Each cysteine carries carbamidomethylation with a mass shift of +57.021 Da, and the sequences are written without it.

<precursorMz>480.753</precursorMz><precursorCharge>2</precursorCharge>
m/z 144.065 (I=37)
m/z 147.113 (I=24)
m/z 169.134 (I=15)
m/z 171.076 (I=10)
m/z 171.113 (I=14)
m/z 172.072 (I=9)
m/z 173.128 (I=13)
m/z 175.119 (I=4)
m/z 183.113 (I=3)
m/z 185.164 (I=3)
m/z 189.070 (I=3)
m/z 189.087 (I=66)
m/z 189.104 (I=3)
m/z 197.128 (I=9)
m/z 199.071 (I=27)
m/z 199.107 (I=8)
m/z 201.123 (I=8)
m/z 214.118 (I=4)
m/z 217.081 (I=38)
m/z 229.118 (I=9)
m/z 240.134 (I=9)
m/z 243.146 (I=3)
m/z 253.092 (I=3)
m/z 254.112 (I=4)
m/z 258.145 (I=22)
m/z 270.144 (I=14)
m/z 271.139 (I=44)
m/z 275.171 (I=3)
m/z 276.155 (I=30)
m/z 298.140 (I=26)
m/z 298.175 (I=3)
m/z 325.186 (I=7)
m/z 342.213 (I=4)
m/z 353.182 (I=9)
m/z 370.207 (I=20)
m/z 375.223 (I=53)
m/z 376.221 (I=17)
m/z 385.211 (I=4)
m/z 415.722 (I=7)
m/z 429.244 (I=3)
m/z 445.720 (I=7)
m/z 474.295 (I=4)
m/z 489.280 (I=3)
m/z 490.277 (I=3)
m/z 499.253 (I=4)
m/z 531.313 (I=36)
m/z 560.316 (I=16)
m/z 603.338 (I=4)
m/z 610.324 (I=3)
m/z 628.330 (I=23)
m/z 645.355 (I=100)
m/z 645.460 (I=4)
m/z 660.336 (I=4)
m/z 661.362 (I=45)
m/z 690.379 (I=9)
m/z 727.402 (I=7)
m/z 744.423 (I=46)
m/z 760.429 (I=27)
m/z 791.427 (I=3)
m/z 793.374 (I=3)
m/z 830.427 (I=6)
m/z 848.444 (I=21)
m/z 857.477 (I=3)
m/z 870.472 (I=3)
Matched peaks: 147.113: y(1) +K, 276.155: y(2) +E, 375.223: y(3) +V, 474.295: y(4) +V, 531.313: y(5) +G, 645.355: y(6) +N, 744.423: y(7) +V, 217.081: b(2) +DT, 258.145: y(2)-H2O, 628.330: y(6)-NH3, 727.402: y(7)-NH3, 199.071: b(2)-H2O, 298.140: b(3)-H2O, 189.087: a(2), 172.072: int NG, 173.128: int TV-CO, 183.113: int TV-H2O, 201.123: int TV, 214.118: int VN, 229.118: int VE, 271.139: int VNG, 370.207: int VNGV
Sequence: DTVNGVVEK (high)
Calculated mass: 959.4924 Da
Bond coverage: 7 of 8
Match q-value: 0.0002
From protein: Penicillin-binding protein 1A (B9G79_17495, A0A1Z3NCN7)
Location: 380-388
Probable co-eluting peptide: TPVTASNIR (2+, m/z 479.77): 175.119: y(1), 199.107: b(2), 298.175: b(3), 489.280: y(4), 560.316: y(5), 661.362: y(6), 760.429: y(7), 857.477: y(8)

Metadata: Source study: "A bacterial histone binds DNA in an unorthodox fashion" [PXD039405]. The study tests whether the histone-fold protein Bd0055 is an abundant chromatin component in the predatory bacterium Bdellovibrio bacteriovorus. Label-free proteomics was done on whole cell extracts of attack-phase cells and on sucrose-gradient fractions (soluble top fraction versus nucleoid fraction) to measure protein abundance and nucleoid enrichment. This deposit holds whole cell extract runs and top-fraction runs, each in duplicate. Conditions of this sample: organism: Bdellovibrio bacteriovorus; material: cells; extract: whole cell extract; method: Q Exactive, HCD, 120 min gradient. For digestion, trypsin was used. The experiment used HCD for fragmentation.